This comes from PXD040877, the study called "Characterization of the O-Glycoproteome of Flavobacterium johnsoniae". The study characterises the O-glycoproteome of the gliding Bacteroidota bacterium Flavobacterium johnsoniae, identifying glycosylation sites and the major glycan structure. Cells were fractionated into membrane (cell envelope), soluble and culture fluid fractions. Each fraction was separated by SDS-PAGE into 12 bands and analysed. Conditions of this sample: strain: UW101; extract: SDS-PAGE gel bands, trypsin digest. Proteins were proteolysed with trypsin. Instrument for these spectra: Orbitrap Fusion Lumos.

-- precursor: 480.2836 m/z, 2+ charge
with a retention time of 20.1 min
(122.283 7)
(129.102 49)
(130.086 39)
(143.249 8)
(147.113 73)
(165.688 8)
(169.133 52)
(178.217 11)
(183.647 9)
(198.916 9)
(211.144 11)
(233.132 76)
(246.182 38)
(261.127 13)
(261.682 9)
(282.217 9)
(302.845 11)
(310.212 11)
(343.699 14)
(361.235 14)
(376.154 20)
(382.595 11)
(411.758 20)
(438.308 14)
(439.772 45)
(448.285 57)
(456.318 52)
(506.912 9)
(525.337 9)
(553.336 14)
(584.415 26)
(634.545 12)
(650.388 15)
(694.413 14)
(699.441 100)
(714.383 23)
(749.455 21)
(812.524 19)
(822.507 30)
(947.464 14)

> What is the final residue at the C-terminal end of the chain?
Lysine, written K.

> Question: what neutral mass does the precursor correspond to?
A neutral mass of 958.553 Da follows from (m/z − 1.00728) × 2.

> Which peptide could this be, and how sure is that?
M[Oxidation]IDKPIVK
Confidence: 99%

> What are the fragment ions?
129.10 -> y1-H2O; 130.09 -> y1-NH3; 147.11 -> y1; 211.14 -> int. PI; 233.13 -> a2; 246.18 -> y2; 261.13 -> b2; 310.21 -> int. PIV; 376.15 -> b3; 438.31 -> y4-H2O; 448.29 -> precursor-CH4SO²⁺; 456.32 -> y4; 584.42 -> y5; 650.39 -> b6-CH4SO; 699.44 -> y6; 714.38 -> b6; 749.46 -> b7-CH4SO; 812.52 -> y7

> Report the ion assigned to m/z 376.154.
The peak at m/z 376.154 comes from b3, that is, the first 3 residues (MID), charge 1+.

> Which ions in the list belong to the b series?
b2, b3 and b6.

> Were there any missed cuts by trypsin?
The peptide contains none.